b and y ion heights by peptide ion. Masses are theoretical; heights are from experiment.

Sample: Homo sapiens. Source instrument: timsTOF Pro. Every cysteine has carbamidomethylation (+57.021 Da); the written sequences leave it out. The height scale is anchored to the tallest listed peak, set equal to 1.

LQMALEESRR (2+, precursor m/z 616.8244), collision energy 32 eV
<peaks>
242.150/0.922 = b2
331.220/0.625 = y2
373.190/1.000 = b3
418.252/0.922 = y3
444.228/0.766 = b4
547.295/0.438 = y4
557.312/0.922 = b5
676.337/0.359 = y5
686.354/0.359 = b6
789.421/0.344 = y6
815.397/0.359 = b7
860.458/0.453 = y7
991.499/0.656 = y8
1058.530/0.391 = b9
</peaks>

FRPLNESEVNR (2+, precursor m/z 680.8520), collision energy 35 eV
<peaks>
304.177/0.884 = b2
388.230/0.744 = y3
401.230/0.116 = b3
514.314/0.128 = b4
517.273/1.000 = y4
604.305/0.744 = y5
733.348/0.500 = y6
757.399/0.849 = b6
844.431/0.279 = b7
847.390/0.616 = y7
960.474/0.244 = y8
973.474/0.256 = b8
1057.527/0.977 = y9
1186.585/0.326 = b10
</peaks>

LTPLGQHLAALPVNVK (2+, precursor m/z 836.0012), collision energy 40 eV
<peaks>
246.181/0.260 = y2
360.224/0.316 = y3
425.276/0.177 = b4
482.297/0.195 = b5
556.345/1.000 = y5
610.356/0.095 = b6
669.429/0.165 = y6
740.466/0.364 = y7
747.415/0.199 = b7
811.504/0.108 = y8
860.499/0.043 = b8
924.588/0.048 = y9
931.536/0.212 = b9
1002.573/0.333 = b10
1061.647/0.156 = y10
1115.657/0.048 = b11
1189.705/0.151 = y11
1246.727/0.043 = y12
1456.863/0.186 = y14
</peaks>

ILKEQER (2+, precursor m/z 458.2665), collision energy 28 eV
<peaks>
304.162/0.061 = y2
432.220/0.164 = y3
484.313/0.071 = b4
561.263/0.944 = y4
689.358/1.000 = y5
741.414/0.024 = b6
802.442/0.239 = y6
</peaks>

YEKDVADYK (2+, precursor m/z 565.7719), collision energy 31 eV
<peaks>
293.113/0.399 = b2
310.176/0.994 = y2
421.208/0.139 = b3
425.203/0.171 = y3
496.240/0.411 = y4
536.235/0.348 = b4
595.309/0.481 = y5
635.304/0.462 = b5
706.341/0.063 = b6
710.336/1.000 = y6
821.368/0.367 = b7
838.430/0.747 = y7
967.473/0.177 = y8
984.431/0.380 = b8
</peaks>

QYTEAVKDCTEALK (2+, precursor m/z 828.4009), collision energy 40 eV
<peaks>
260.197/0.361 = y2
292.129/0.319 = b2
331.234/0.756 = y3
393.177/0.193 = b3
460.277/0.235 = y4
522.219/0.210 = b4
561.324/0.210 = y5
593.257/0.361 = b5
692.325/1.000 = b6
721.355/0.908 = y6
820.420/0.563 = b7
836.382/0.403 = y7
935.447/0.210 = b8
964.477/0.697 = y8
1063.545/0.235 = y9
1095.478/0.177 = b9
1134.582/0.336 = y10
1263.625/0.193 = y11
1325.568/0.101 = b11
1364.673/0.302 = y12
</peaks>

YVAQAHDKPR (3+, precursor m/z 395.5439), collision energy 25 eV
<peaks>
258.150/0.794 = y4++
272.172/1.000 = y2
326.680/0.907 = y5++
362.198/0.794 = y6++
400.267/0.851 = y3
426.228/0.551 = y7++
461.746/0.757 = y8++
511.281/0.393 = y9++
515.294/0.514 = y4
652.353/0.935 = y5
723.390/0.336 = y6
851.448/0.458 = y7
</peaks>